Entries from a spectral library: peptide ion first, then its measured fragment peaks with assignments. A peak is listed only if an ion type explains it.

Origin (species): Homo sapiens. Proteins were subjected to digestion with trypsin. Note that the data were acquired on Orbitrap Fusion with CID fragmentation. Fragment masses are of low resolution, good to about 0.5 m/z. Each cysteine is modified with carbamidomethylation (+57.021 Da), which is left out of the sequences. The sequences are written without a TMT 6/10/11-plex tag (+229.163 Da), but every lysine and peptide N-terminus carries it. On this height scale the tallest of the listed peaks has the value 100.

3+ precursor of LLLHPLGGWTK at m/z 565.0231
353.8  30 [b4++]
376.3  17 [y1]
402.3  11 [b5++]
458.8  31 [b6++]
477.3  27 [y2]
485.5  7 [y7-H2O++]
487.3  28 [b7++]
494.4  100 [y7++]
515.9  24 [b8++]
559.3  30 [precursor-H2O+++]
569.5  18 [b3]
570.5  4 [b3 isotope]
609.1  22 [b9++]
650.7  9 [b10-H2O++]
659.7  8 [b10++]
663.5  14 [y3]
706.5  67 [b4]
707.5  15 [b4 isotope]
720.4  12 [y4]
777.5  54 [y5]
778.5  12 [y5 isotope]
890.6  5 [y6]
987.7  5 [y7]
Reliability: high

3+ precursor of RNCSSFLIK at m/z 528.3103
376.2  86 [y1]
417.7  28 [b5++]
489.3  100 [y2]
491.2  66 [b6++]
522.4  62 [precursor-H2O+++]
547.8  86 [b7++]
602.4  61 [y3]
604.4  46 [b8++]
Reliability: high

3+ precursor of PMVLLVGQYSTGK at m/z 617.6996
376.2  27 [y1]
433.3  54 [y2]
441.8  53 [b6++]
461.4  23 [b7-H2O++]
470.3  12 [b7++]
534.4  33 [y3]
603.4  15 [y4-H2O]
611.7  53 [precursor-H2O+++]
621.4  41 [y4]
659.5  45 [b10++]
670.3  13 [b4]
701.0  100 [b11-H2O++]
710.0  38 [b11++]
729.6  28 [b12-H2O++]
738.4  15 [b12++]
783.5  18 [b5]
784.5  23 [y5]
882.6  23 [b6]
1067.7  16 [b8]
Reliability: high

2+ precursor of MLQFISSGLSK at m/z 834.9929
361.2  59 [b1]
376.2  35 [y1]
463.3  37 [y2]
474.2  42 [b2]
602.4  80 [b3]
603.4  36 [b3 isotope]
633.4  47 [y4]
720.4  54 [y5]
749.4  77 [b4]
750.4  48 [b4 isotope]
807.5  100 [y6]
862.5  61 [b5]
920.6  83 [y7]
921.6  54 [y7 isotope]
1067.8  70 [y8]
1308.8  31 [y10]
Reliability: high

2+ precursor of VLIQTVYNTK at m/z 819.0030
329.1  29 [b1]
376.2  23 [y1]
442.3  71 [b2]
555.4  58 [b3]
591.4  22 [y3]
683.4  47 [b4]
754.4  50 [y4]
784.6  38 [b5]
810.2  100 [precursor-H2O++]
853.6  28 [y5]
865.7  21 [b6-H2O]
866.7  22 [b6-NH3]
883.6  30 [b6]
954.6  60 [y6]
1046.8  22 [b7]
1082.7  80 [y7]
1195.8  63 [y8]
1308.9  79 [y9]
Reliability: high